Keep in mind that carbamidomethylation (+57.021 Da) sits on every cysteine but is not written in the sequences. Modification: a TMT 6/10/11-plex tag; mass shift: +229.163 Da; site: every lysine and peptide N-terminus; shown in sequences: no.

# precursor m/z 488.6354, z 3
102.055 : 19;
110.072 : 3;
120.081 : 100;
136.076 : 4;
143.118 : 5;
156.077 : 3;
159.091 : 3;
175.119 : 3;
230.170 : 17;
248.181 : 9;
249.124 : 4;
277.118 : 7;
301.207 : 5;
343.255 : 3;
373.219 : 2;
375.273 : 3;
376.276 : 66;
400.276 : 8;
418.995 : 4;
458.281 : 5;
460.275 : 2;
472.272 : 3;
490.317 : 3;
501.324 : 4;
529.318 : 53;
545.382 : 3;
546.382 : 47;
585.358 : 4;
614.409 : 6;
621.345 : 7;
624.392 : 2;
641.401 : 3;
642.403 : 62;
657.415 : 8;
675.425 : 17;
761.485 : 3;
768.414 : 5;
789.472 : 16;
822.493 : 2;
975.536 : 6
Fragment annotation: 376.276: y1, 546.382: y3, 675.425: y4, 822.493: y5, 301.207: b1, 400.276: b2, 529.318: b3, 642.403: b4, 789.472: b5, 975.536: b7, 657.415: y4-H2O, 624.392: b4-H2O, 501.324: a3, 614.409: a4, 249.124: FE-CO internal, 277.118: FE internal, 102.055: E immonium, 120.081: F immonium, 230.170: tag ion
Top hit: AVELFEGLK [very high]
Elemental formula: C63[13C]8H116N12[15N]2O18
Calculated monoisotopic mass: 1462.8801 Da
Cleavages seen: 8 of 8
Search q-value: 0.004
Measured neutral mass: 1462.884 Da
Cleavage: one end was not made by the enzyme

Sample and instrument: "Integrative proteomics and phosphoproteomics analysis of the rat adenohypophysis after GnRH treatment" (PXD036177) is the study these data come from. The biological source of the sample is Rattus norvegicus. Sample details: material: adenohypophysis; multiplexed conditions: negative control and GnRH (gonadorelin) treated. For digestion, trypsin was used. Tandem mass spectra were obtained on Q Exactive HF by means of HCD fragmentation.